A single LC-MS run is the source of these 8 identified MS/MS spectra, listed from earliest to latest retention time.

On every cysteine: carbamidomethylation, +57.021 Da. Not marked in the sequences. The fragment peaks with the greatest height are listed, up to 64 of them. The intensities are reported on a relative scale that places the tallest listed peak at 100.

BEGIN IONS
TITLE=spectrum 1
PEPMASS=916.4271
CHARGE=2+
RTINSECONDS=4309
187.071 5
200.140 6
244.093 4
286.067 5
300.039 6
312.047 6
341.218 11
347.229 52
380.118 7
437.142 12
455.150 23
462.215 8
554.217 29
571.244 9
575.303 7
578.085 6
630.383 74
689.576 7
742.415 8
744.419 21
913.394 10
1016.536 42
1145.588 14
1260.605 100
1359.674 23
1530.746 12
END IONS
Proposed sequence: GGGEGNVDETGNNPSVSLK with an M+1 precursor (confidence 90%)
Formula: C73H119N23O32; Protein match: Transcriptional regulator ATRX (ATRX, P46100); Observed mass: 1830.840 Da (M+1 peak)
Matched peaks: y3 +SLK 347.229, y6 +PSV 630.383, y7 +N 744.419, y10 +TGN 1016.536, y11 +E 1145.588, y12 +D 1260.605, y13 +V 1359.674, y15 +GN 1530.746, b7 571.244, b6-NH3 455.150, b7-NH3 554.217, internal GE 187.071, internal GGE 244.093

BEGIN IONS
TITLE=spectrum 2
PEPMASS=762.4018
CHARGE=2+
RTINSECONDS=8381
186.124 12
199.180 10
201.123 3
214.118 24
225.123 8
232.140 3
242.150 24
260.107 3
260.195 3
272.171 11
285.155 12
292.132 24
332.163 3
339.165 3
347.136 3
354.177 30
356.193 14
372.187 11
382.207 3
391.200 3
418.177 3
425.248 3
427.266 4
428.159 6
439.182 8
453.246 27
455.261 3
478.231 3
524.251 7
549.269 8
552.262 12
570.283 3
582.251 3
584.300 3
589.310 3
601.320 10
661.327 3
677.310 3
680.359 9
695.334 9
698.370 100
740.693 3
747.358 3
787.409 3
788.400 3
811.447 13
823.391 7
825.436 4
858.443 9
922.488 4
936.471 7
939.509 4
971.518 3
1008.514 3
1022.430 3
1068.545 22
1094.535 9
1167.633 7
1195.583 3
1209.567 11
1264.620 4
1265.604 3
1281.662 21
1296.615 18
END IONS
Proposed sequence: LQNVEQLPPDEIK with an M+1 precursor (confidence 90%)
Formula: C67H111N17O23; Protein match: Nuclear pore complex protein Nup205 (NUP205, Q92621); Observed mass: 1522.789 Da (M+1 peak)
Matched peaks: y2 +IK 260.195, y5 +PDE 601.320, y6 +P 698.370, y7 +L 811.447, y8 +Q 939.509, y9 +E 1068.545, y10 +V 1167.633, y11 +N 1281.662, b2 +LQ 242.150, b3 +N 356.193, b4 +V 455.261, b5 +E 584.300, b7 +QL 825.436, b8 +P 922.488, y6-H2O 680.359, y11-NH3 1264.620, b2-NH3 225.123, b3-NH3 339.165, b6-NH3 695.334, a4 427.266, internal NV-CO 186.124, internal NV 214.118, internal PPDE 439.182, internal PPDEI 552.262

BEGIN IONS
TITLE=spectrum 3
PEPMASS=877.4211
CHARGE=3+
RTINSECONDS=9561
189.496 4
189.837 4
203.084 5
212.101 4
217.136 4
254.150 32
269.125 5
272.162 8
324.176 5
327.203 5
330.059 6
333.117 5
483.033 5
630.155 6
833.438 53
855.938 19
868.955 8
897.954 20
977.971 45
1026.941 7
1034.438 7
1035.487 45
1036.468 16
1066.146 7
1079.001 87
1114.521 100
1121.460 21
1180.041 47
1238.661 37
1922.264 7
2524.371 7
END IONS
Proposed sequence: ASIMASDCEPALNQAEGRNPTLER (confidence 90%)
Formula: C106H176N34O40S2; Protein match: Neurochondrin (NCDN, Q9UBB6); Observed mass: 2629.241 Da
Matched peaks: y15++ 833.438, y16++ +E 897.954, y17++ +C 977.971, y18++ +D 1035.487, y19++ +S 1079.001, y20++ +A 1114.521, y21++ +M 1180.041, b3 +ASI 272.162, b3-H2O 254.150, internal MA 203.084, internal NP 212.101

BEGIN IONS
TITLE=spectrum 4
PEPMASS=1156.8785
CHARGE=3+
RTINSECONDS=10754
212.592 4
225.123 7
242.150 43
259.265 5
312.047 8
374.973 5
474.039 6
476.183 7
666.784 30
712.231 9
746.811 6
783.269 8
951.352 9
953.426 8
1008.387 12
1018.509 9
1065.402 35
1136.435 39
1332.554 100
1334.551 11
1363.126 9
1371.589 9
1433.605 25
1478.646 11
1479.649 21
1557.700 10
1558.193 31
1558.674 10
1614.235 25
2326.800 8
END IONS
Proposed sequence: LQLGTSQEGQGQTASHGELLTPVAGGPAAGCCCR (confidence 90%)
Formula: C140H230N46O51S3; Protein match: Calcium/calmodulin-dependent protein kinase type 1 (CAMK1, Q14012); Observed mass: 3467.614 Da
Matched peaks: y5 712.231, y6 +A 783.269, y8 +PA 951.352, y8++ 476.183, y9 +G 1008.387, y10 +G 1065.402, y11 +A 1136.435, y13 +PV 1332.554, y13++ 666.784, y14 +T 1433.605, y29++ 1478.646, y31++ +GT 1557.700, y32++ +L 1614.235, b2 +LQ 242.150, b20++ 1018.509, b2-NH3 225.123, y31++ iso1 1558.193

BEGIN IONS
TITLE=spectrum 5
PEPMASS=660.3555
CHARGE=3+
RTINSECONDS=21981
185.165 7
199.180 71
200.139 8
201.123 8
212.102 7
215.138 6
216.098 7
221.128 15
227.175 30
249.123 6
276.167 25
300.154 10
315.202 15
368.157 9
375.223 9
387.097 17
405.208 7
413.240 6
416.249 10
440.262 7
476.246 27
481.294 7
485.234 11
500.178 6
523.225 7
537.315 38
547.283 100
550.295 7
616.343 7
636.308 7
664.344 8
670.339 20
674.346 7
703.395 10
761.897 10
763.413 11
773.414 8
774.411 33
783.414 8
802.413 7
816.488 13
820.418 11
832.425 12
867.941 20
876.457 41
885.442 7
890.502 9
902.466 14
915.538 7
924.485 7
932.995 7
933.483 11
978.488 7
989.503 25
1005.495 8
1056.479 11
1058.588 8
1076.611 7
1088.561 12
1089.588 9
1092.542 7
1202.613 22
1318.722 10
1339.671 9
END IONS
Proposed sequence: LLADLLHNVSQNIAAETR with an M+1 precursor (confidence 90%)
Formula: C85H144N26O28; Protein match: DNA fragmentation factor subunit beta (DFFB, O76075); Observed mass: 1978.045 Da (M+1 peak)
Matched peaks: y2 +TR 276.167, y3 +E 405.208, y4 +A 476.246, y5 +A 547.283, y7 +NI 774.411, y8 +Q 902.466, y9 +S 989.503, y10 +V 1088.561, y11 +N 1202.613, y12 +H 1339.671, y12++ 670.339, y16++ 876.457, y17++ +L 932.995, b2 +LL 227.175, b4 +AD 413.240, b8 890.502, b10 +VS 1076.611, b12 +QN 1318.722, y8-NH3 885.442, y15-NH3++ 832.425, y16-NH3++ 867.941, y17-NH3++ 924.485, b10-H2O 1058.588, a2 199.180, internal SQ 216.098, internal LAD 300.154

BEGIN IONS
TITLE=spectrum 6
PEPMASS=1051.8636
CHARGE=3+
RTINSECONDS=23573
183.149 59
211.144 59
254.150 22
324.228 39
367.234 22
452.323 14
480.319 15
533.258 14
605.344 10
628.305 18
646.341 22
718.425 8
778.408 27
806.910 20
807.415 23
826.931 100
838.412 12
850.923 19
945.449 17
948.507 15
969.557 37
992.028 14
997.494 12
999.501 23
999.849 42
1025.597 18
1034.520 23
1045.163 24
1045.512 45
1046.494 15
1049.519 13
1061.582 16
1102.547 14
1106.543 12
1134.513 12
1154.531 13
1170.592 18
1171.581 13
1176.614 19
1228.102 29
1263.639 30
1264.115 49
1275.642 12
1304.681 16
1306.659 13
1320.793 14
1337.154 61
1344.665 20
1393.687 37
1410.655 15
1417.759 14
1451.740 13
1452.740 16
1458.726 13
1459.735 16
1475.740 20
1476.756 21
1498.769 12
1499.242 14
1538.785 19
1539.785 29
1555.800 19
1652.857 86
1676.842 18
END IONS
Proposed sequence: GVPIIFADELDDSKPPPSSSMPLILQEEK with an M+1 precursor (confidence 90%)
Formula: C141H226N32O47S; Protein match: Dystroglycan 1 (DAG1, Q14118); Observed mass: 3152.569 Da (M+1 peak)
Matched peaks: y4 533.258, y5 +L 646.341, y8 +PLI 969.557, y13 1458.726, y14 +P 1555.800, y14++ 778.408, y15 +P 1652.857, y15++ 826.931, y19++ 1049.519, y22++ +DEL 1228.102, y23++ +A 1263.639, y24++ +F 1337.154, y25++ +I 1393.687, y27++ +PI 1498.769, b3 +GVP 254.150, b4 +I 367.234, b5 +I 480.319, b11 1170.592, y12-NH3 1344.665, y14-NH3 1538.785, y28-NH3++ 1539.785, b16-H2O 1676.842, a5 452.323, internal PI-CO 183.149, internal PI 211.144, internal PII 324.228, y13 iso1 1459.735

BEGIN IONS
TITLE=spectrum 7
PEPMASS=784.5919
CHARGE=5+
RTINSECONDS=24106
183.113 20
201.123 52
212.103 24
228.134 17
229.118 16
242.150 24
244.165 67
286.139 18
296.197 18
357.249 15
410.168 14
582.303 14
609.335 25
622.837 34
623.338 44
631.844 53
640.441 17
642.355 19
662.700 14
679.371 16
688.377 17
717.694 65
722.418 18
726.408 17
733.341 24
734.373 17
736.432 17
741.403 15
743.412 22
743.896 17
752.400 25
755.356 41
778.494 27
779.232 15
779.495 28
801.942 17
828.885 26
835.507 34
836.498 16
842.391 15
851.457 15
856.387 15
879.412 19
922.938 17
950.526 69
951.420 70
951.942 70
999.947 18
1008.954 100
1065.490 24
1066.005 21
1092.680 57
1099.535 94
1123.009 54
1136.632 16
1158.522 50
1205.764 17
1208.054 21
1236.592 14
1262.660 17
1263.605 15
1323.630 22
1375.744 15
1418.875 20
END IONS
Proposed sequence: VTSAIHLIDPNTLQVADIDGSTFWSHPFNSLCHPK with an M+1 precursor (confidence 90%)
Formula: C176H265N47O53S; Protein match: 60S ribosomal export protein NMD3 (NMD3, Q96D46); Observed mass: 3917.923 Da (M+1 peak)
Matched peaks: y2 +PK 244.165, y9 1099.535, y10 +H 1236.592, y11 +S 1323.630, y12++ +W 755.356, y13++ +F 828.885, y14++ +T 879.412, y15++ +S 922.938, y17++ +DG 1008.954, y18++ +I 1065.490, y19++ +D 1123.009, y20++ +A 1158.522, y21++ +V 1208.054, b2 +VT 201.123, b6 609.335, b7 +L 722.418, b8 +I 835.507, b9 +D 950.526, b12 +PNT 1262.660, b12++ 631.844, b13 +L 1375.744, b13++ 688.377, b14++ +Q 752.400, b15++ +V 801.942, y17-H2O++ 999.947, b2-H2O 183.113, b12-H2O++ 622.837, b12-NH3++ 623.338, b13-H2O++ 679.371, b14-H2O++ 743.412, b14-NH3++ 743.896, internal PN 212.103, internal QV 228.134, internal ID 229.118, internal LQ 242.150, internal VAD 286.139

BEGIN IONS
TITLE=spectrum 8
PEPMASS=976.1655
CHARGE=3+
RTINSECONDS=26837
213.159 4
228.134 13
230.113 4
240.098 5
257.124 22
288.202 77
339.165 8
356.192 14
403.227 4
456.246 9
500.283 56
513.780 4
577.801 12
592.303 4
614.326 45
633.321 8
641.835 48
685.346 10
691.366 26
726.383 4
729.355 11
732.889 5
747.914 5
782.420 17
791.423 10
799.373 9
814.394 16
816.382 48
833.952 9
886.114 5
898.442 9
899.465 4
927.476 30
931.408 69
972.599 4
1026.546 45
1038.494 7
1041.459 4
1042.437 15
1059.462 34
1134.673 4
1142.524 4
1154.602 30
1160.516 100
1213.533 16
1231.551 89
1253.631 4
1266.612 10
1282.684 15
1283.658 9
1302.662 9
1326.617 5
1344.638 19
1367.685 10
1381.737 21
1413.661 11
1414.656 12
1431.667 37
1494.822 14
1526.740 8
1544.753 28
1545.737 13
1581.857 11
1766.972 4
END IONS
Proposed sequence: KPTETQELVQQVLSLATQDSDNPDLR with an M+1 precursor (confidence 90%)
Formula: C123H205N35O47; Protein match: AP-1 complex subunit beta-1 (AP1B1, Q10567); Observed mass: 2925.475 Da (M+1 peak)
Matched peaks: y2 +LR 288.202, y3 +D 403.227, y4 +P 500.283, y5 +N 614.326, y6 +D 729.355, y7 +S 816.382, y8 +D 931.408, y9 +Q 1059.462, y10 +T 1160.516, y11 +A 1231.551, y12 +L 1344.638, y13 +S 1431.667, y14 +L 1544.753, b4 456.246, b6 +TQ 685.346, b7 +E 814.394, b8 +L 927.476, b9 +V 1026.546, b9++ 513.780, b10 +Q 1154.602, b10++ 577.801, b11++ +Q 641.835, b12 +V 1381.737, b12++ 691.366, b13 +L 1494.822, b13++ 747.914, b14 +S 1581.857, b14++ 791.423, y9-H2O 1041.459, y9-NH3 1042.437, y11-H2O 1213.533, y12-H2O 1326.617, y13-H2O 1413.661, y13-NH3 1414.656, y14-H2O 1526.740, b11-NH3++ 633.321, b14-H2O++ 782.420, b23-NH3++ 1253.631, b25-NH3++ 1367.685, internal LV 213.159, internal VQ 228.134, internal TQ 230.113, internal QQ 257.124, internal VQQ 356.192

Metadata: The analysed material came from Homo sapiens. Conditions of this sample: material: cell lysate tryptic digest; method: 1D RP UHPLC-MS/MS, 600 min gradient. Cleaved with trypsin. Fragmentation by HCD.